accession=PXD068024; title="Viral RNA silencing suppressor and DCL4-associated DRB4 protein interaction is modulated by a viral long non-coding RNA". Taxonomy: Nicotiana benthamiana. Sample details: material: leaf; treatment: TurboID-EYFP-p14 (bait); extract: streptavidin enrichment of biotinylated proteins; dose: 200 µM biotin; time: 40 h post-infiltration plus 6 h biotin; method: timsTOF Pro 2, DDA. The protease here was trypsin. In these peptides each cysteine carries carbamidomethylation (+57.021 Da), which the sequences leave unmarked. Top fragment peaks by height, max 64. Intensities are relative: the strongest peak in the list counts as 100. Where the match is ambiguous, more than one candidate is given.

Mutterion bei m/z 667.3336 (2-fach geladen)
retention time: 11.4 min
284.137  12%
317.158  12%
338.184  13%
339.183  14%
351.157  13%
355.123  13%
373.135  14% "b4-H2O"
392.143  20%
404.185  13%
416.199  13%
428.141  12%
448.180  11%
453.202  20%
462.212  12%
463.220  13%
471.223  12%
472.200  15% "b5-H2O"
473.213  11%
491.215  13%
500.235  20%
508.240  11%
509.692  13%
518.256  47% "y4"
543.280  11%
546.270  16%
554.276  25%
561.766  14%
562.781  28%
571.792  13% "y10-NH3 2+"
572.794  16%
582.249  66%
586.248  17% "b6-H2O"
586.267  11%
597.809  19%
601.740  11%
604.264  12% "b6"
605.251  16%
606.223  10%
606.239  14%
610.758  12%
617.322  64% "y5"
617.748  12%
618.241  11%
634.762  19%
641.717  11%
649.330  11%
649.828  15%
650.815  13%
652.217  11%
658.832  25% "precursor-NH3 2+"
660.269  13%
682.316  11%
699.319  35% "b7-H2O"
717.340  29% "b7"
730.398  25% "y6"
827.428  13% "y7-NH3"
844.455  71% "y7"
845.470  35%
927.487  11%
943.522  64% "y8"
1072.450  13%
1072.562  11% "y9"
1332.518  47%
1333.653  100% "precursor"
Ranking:
1. SSSEVNIVNEQK - 99%
Modified residues: none; Chemical formula: C54H92N16O23; Calculated monoisotopic mass: 1332.6521 Da; Share of listed intensity explained: 42%; Backbone bonds with an ion: 6 of 11; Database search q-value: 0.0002; Precursor neutral mass: 1332.653 Da